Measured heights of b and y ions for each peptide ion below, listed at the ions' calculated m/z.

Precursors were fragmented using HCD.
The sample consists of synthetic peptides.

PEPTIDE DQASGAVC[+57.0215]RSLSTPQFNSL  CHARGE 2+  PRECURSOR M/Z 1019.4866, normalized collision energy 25
219.134	30	y2
244.093	80	b2
315.130	50	b3
333.177	40	y3
402.162	30	b4
480.245	90	y4
530.221	60	b6
608.304	20	y5
629.289	50	b7
705.357	999	y6
779.868	40	b15^2+
806.404	200	y7
853.402	90	b16^2+
862.425	30	y16^2+
893.436	70	y8
910.423	30	b17^2+
945.421	110	b9
953.939	130	b18^2+
1032.453	40	b10
1093.552	20	y10
1145.537	220	b11
1232.569	150	b12
1333.616	549	b13
1409.684	50	y12
1508.753	20	y13
1558.728	30	b15

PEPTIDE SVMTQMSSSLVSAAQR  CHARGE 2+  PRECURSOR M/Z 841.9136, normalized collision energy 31
175.119	240	y1
187.108	250	b2
303.178	80	y2
318.148	190	b3
374.215	100	y3
419.196	100	b4
445.252	90	y4
532.284	440	y5
547.254	40	b5
631.352	400	y6
678.295	40	b6
744.436	270	y7
831.468	340	y8
918.500	420	y9
1005.532	999	y10
1136.573	769	y11
1264.631	280	y12
1365.679	270	y13
1496.720	80	y14

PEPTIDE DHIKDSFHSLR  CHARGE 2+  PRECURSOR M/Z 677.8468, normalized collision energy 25
175.119	70	y1
253.093	769	b2
288.203	20	y2
366.177	519	b3
375.235	70	y3
494.272	70	b4
495.262	30	y8^2+
512.294	60	y4
551.804	150	y9^2+
609.299	100	b5
620.333	999	y10^2+
659.362	50	y5
696.331	30	b6
746.394	220	y6
843.400	30	b7
861.421	390	y7
980.458	50	b8
989.516	699	y8
1067.490	10	b9
1102.600	360	y9
1180.575	30	b10

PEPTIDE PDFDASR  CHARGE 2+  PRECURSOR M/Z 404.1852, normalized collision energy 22
175.119	20	y1
213.087	470	b2
262.151	30	y2
298.145	10	y5^2+
333.188	200	y3
360.155	60	b3
448.215	240	y4
475.182	80	b4
595.283	889	y5
710.310	999	y6

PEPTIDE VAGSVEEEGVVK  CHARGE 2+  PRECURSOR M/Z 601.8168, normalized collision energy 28
147.113	70	y1
171.113	500	b2
228.134	130	b3
246.181	80	y2
315.166	140	b4
402.271	100	y4
414.235	30	b5
444.737	50	y8^2+
516.764	30	y10^2+
531.314	100	y5
543.277	70	b6
552.283	80	y11^2+
660.356	220	y6
789.399	659	y7
858.384	20	b9
888.467	300	y8
957.452	20	b10
975.499	160	y9
1032.521	999	y10
1103.558	320	y11

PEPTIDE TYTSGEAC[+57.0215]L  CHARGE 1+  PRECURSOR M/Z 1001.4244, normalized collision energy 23
292.133	190	y2
363.170	240	y3
492.212	170	y4
549.234	360	y5
636.266	609	y6
639.262	579	b6
710.299	929	b7
737.313	999	y7
870.330	769	b8

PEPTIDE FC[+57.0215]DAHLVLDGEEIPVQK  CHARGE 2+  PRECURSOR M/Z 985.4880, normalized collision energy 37
147.113	90	y1
275.171	320	y2
308.106	60	b2
374.240	100	y3
423.133	140	b3
471.293	999	y4
494.170	80	b4
564.761	30	b10^2+
584.377	50	y5
631.229	420	b5
744.313	539	b6
843.382	400	b7
956.466	130	b8
1014.510	30	y9
1071.493	160	b9
1127.594	30	y10
1128.514	60	b10
1257.557	110	b11
1386.599	260	b12
1499.683	50	b13

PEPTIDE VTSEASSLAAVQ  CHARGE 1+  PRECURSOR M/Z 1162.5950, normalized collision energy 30
147.076	463	y1
201.123	366	b2
246.145	378	y2
288.155	280	b3
388.219	171	y4
417.198	183	b4
488.235	950	b5
575.267	512	b6
662.299	280	b7
775.383	426	b8
846.420	999	b9
917.457	634	b10

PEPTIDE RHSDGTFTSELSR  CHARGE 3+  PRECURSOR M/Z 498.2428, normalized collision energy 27
175.119	50	y1
248.617	60	b4^2+
262.151	110	y2
277.128	60	b5^2+
294.167	40	b2
296.158	60	y5^2+
327.651	230	b6^2+
346.682	100	y6^2+
375.235	280	y3
381.199	20	b3
401.186	170	b7^2+
420.217	50	y7^2+
451.709	170	b8^2+
495.225	20	b9^2+
496.226	80	b4
504.278	360	y4
553.248	130	b5
559.747	40	b10^2+
591.310	999	y5
654.295	589	b6
692.357	809	y6
801.364	270	b7
839.426	170	y7
902.411	40	b8
1118.486	10	b10

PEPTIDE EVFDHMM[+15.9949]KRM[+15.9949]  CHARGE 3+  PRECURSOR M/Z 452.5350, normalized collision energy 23
166.053	30	y1
229.118	70	b2
299.146	20	y4^2+
364.666	30	y5^2+
433.196	210	y6^2+
490.709	280	y7^2+
491.214	130	b4
564.243	999	y8^2+
595.776	30	b9^2+
597.285	20	y4
613.778	60	y9^2+
728.325	10	y5

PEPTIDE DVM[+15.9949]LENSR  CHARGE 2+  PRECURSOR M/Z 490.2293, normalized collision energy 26
175.119	20	y1
215.103	280	b2
262.151	50	y2
362.138	420	b3
376.194	210	y3
383.182	539	y6^2+
432.716	70	y7^2+
475.222	30	b4
505.237	549	y4
604.265	10	b5
618.321	999	y5
765.356	819	y6